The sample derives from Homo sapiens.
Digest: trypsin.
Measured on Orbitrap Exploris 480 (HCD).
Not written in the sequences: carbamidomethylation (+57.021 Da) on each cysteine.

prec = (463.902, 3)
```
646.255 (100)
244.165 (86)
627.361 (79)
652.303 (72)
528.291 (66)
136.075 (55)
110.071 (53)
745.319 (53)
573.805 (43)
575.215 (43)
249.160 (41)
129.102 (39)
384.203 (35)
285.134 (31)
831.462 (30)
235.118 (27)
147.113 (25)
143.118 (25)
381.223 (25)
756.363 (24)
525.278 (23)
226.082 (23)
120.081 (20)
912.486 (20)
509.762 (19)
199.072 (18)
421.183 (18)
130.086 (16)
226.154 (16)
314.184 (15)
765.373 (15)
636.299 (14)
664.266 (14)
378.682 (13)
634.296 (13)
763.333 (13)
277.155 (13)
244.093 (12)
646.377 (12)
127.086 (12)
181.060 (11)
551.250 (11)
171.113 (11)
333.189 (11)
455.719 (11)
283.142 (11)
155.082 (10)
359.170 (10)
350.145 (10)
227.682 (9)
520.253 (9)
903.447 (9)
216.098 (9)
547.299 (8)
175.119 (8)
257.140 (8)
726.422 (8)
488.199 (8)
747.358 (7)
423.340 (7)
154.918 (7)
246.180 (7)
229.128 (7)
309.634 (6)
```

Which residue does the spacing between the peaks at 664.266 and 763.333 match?
A gap of 99.067 fits valine (V), residue mass 99.068.

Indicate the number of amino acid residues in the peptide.
Residues: 12.

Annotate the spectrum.
147.113 is y1 +K; 244.165 is y2 +P; 381.223 is y3 +H; 528.291 is y4 +F; 627.361 is y5 +V; 314.184 is y5(2+); 726.422 is y6 +V; 912.486 is y8 +DA; 525.278 is y9(2+) +H; 573.805 is y10(2+) +P; 244.093 is b2 +EN; 664.266 is b6; 763.333 is b7 +V; 129.102 is y1-H2O; 130.086 is y1-NH3; 226.154 is y2-H2O; 226.082 is b2-H2O; 575.215 is b5-H2O; 646.255 is b6-H2O; 745.319 is b7-H2O; 216.098 is a2; 143.118 is int(AV-CO); 171.113 is int(AV); 235.118 is int(PH); 257.140 is int(FH-CO); 285.134 is int(FH); 350.145 is int(PHD); 384.203 is int(VFH); 421.183 is int(PHDA); 520.253 is int(PHDAV); 110.071 is immonium H; 120.081 is immonium F

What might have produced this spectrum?
- ENPHDAVVFHPK - secure

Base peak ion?
The annotation at m/z 646.255 is b6-H2O, which stands for the first 6 residues (ENPHDA), charge 1+ after loss of water.

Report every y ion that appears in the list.
y1, y2, y3, y4, y5, y6, y8, y9 and y10.

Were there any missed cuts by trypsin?
No missed sites.

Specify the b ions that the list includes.
b2, b6 and b7.